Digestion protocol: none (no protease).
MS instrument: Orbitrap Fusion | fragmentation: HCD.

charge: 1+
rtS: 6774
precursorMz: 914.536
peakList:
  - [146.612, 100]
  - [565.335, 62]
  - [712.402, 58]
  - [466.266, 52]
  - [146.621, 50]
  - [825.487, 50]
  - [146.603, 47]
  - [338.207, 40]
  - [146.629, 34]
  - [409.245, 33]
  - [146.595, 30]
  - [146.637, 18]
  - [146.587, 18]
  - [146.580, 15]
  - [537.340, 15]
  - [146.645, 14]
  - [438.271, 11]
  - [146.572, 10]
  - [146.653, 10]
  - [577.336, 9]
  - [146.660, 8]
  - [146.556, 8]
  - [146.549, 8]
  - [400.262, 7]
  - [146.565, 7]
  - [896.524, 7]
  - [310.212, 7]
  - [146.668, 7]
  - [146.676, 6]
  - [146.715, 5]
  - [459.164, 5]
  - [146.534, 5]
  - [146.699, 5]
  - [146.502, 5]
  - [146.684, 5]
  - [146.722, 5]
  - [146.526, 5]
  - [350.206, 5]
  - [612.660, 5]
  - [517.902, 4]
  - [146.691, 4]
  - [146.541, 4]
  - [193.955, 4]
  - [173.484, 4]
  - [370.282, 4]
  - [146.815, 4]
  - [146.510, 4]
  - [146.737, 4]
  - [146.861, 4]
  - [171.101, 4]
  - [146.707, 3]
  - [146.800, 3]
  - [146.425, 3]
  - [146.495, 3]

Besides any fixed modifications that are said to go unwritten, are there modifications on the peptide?
Yes. The peptide carries the following: cyclisation to pyroglutamate on the N-terminus.

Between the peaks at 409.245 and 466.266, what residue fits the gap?
A residue mass of 57.021, that of glycine (G), matches the observed gap of 57.021.

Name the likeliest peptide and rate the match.
- [Gln->pyro-Glu]-QLLAGVFLA 0.99

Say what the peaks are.
350.206,y3+
577.336,y6+
338.207,b3+
409.245,b4+
466.266,b5+
565.335,b6+
712.402,b7+
825.487,b8+
310.212,a3+
438.271,a5+
537.340,a6+
896.524,p-H2O+

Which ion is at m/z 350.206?
The peak at m/z 350.206 belongs to y3+, i.e. the last 3 residues (FLA), charge 1+.